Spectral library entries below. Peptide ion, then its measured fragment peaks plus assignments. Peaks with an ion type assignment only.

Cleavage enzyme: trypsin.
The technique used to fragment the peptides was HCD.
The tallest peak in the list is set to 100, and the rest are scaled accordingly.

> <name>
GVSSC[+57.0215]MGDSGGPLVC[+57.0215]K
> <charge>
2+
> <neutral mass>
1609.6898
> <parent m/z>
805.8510
idx,Peak m/z,Abund,Ion
1,129.102,34,a2
2,133.043,12,imm C(cam)
3,147.112,10,y1
4,157.096,16,b2
5,244.128,11,b3
6,248.069,11,int SC[+57.0215]
7,307.142,83,y2
8,313.149,10,b4-H2O
9,317.090,10,int SSC[+57.0215]-H2O
10,335.102,10,int SSC[+57.0215]
11,406.210,22,y3
12,464.126,4,int C[+57.0215]MGD
13,473.181,5,b5-H2O
14,491.188,5,b5
15,616.343,15,y5
16,640.776,4,y12++
17,673.368,12,y6
18,730.388,21,y7
19,794.274,5,b8
20,817.420,36,y8
21,932.448,20,y9
22,989.467,100,y10
23,1120.506,60,y11
24,1280.532,23,y12
25,1367.564,14,y13
26,1454.593,14,y14
END
Estimated confidence: 0.99

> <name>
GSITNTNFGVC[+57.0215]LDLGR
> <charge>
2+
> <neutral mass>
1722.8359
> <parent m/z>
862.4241
idx,Peak m/z,Abund,Ion
1,216.099,20,int TN
2,232.141,22,y2
3,240.135,20,b3-H2O
4,345.223,26,y3
5,733.368,56,y6
6,889.461,100,y8
7,1036.533,54,y9
8,1150.578,59,y10
9,1251.623,43,y11
10,1365.653,38,y12
11,1466.715,34,y13
END
Estimated confidence: 0.99

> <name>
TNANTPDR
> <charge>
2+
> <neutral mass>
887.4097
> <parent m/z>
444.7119
idx,Peak m/z,Abund,Ion
1,87.055,12,imm N
2,88.039,11,imm D
3,112.087,4,imm R-NH3
4,175.119,60,y1
5,186.087,12,int NA
6,188.103,15,a2
7,213.086,2,int PD
8,216.098,97,b2
9,287.135,15,b3
10,290.145,5,y2
11,292.642,4,y5-H2O++
12,300.130,4,int NAN
13,384.151,5,b4-NH3
14,385.679,2,y7-NH3++
15,387.198,53,y3
16,401.175,2,b4
17,436.194,2,p-NH3++
18,485.199,3,b5-NH3
19,488.245,39,y4
20,602.288,61,y5
21,673.325,100,y6
22,787.364,12,y7
END
Estimated confidence: 0.99

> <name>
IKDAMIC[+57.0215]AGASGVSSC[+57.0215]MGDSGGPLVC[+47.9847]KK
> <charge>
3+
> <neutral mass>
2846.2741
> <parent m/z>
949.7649
idx,Peak m/z,Abund,Ion
1,133.043,6,imm C(cam)
2,147.112,43,y1
3,183.148,7,int PL-CO
4,211.143,8,int PL
5,242.185,5,b2
6,275.207,32,y2
7,280.095,19,int C[+47.9847]K
8,315.164,4,int KDA
9,318.110,7,int DAM
10,357.212,5,b3
11,360.132,5,int C[+57.0215]AGA
12,379.163,6,int VC[+47.9847]K
13,426.200,100,y3
14,431.194,5,int DAMI
15,464.122,5,int C[+57.0215]MGD
16,525.268,24,y4
17,559.292,13,b5
18,620.286,6,y12++
19,672.373,17,b6
20,735.403,36,y6
21,792.422,21,y7
22,832.400,7,b7
23,849.449,22,y8
24,903.437,9,b8
25,936.474,23,y9
26,947.395,5,b19-H2O++
27,1031.493,15,b10
28,1108.521,23,y11
29,1118.528,12,b11
30,1239.563,13,y12
31,1274.615,22,b13
32,1361.661,6,b14
33,1486.624,5,y14
34,1573.650,10,y15
END
Estimated confidence: 0.85